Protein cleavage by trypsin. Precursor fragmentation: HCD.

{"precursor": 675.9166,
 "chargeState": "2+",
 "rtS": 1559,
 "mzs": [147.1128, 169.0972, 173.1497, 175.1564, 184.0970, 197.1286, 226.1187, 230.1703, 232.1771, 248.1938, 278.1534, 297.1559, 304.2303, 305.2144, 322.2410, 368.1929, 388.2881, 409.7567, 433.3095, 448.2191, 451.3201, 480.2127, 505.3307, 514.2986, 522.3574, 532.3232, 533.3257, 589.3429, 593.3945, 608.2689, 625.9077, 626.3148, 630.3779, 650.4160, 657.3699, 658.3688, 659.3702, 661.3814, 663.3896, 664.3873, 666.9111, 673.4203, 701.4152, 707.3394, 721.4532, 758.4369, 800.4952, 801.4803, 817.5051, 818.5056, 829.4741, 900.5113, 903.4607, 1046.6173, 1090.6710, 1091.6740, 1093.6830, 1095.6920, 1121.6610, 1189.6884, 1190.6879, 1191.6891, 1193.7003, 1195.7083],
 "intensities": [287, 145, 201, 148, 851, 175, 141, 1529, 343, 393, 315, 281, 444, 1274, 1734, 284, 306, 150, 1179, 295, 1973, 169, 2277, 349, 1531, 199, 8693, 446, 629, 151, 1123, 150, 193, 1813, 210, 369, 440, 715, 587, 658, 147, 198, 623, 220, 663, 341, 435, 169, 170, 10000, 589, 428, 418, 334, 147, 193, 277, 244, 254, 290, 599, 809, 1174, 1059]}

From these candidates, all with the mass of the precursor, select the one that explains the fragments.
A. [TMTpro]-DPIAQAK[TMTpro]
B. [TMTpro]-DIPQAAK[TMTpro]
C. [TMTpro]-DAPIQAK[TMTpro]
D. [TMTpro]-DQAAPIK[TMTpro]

B
Count of matched b and y ions: 8 for A, 11 for B, 6 for C and 2 for D.

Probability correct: 98%
Explained peaks: 226.12 -> internal PQ | 297.16 -> internal PQA | 305.21 -> intact tag | 368.19 -> internal PQAA | 409.76 -> y5++ | 433.31 -> y1-H2O | 451.32 -> y1 | 505.33 -> a2 | 522.36 -> y2 | 533.33 -> b2 | 593.39 -> y3 | 630.38 -> b3 | 666.91 -> precursor-H2O++ | 721.45 -> y4 | 758.44 -> b4 | 801.48 -> y5-NH3 | 818.51 -> y5 | 829.47 -> b5 | 900.51 -> b6